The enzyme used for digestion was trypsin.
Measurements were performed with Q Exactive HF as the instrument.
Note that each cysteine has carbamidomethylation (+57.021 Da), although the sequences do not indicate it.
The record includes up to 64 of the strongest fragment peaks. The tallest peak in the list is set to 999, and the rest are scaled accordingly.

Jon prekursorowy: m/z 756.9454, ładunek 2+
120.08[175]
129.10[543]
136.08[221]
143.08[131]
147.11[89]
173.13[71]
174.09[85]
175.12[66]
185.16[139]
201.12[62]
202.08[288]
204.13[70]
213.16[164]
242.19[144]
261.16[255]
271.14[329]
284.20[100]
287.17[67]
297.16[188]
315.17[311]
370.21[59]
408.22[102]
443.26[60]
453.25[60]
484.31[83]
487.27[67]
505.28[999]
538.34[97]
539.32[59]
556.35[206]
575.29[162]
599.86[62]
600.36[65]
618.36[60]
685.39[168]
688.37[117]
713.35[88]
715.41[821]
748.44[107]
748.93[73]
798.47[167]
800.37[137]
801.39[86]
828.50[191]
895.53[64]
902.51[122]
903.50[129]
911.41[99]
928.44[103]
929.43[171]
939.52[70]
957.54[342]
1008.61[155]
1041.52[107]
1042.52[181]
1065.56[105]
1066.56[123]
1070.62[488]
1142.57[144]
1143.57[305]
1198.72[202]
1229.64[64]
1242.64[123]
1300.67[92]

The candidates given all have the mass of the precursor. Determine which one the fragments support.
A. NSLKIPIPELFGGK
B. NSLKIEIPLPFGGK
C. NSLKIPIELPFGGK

It is B, NSLKIEIPLPFGGK. b and y ions matched to peaks: 12 for A, 20 for B and 16 for C.

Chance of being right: 0.99
Annotated peaks:
ion	m/z
immonium F	120.08
y1-H2O	129.10
y1	147.11
internal-SL-CO	173.13
a2	174.09
internal-SL	201.12
b2	202.08
y2	204.13
internal-LK	242.19
y3	261.16
a3	287.17
b3-H2O	297.16
b3	315.17
y4	408.22
b4	443.26
internal-LKIE	484.31
y5	505.28
b5-H2O	538.34
b5-NH3	539.32
b5	556.35
y11^2+	599.86
y11^2+ 13C	600.36
y6	618.36
b6	685.39
y7	715.41
b7	798.47
y8	828.50
b8	895.53
y9-H2O	939.52
y9	957.54
b9	1008.61
y10	1070.62
y11	1198.72